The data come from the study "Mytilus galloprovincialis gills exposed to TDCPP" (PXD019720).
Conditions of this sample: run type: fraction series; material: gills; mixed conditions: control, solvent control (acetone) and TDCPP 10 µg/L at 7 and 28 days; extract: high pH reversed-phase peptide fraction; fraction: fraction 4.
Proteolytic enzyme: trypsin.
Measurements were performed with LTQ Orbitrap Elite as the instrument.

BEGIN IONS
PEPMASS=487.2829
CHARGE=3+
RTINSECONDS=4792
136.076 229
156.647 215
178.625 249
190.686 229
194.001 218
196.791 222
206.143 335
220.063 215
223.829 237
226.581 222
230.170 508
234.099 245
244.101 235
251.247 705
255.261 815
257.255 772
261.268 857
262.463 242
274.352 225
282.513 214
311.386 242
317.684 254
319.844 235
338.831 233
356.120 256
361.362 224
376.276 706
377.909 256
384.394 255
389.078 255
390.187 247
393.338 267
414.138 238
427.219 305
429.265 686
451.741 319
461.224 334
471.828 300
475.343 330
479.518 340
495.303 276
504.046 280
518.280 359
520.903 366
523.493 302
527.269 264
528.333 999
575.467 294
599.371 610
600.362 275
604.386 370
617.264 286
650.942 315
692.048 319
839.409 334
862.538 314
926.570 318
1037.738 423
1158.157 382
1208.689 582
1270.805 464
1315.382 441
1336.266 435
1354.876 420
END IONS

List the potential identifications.
(tmt)-AGAVAPC(cam)EVK(tmt) (secure)

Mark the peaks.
[(376.276, "y1"), (475.343, "y2"), (604.386, "y3"), (429.265, "b3"), (528.333, "b4"), (599.371, "b5"), (230.170, "whole tag")]

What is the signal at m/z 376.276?
Identity of m/z 376.276: y1 - the last residue (K), charge 1+.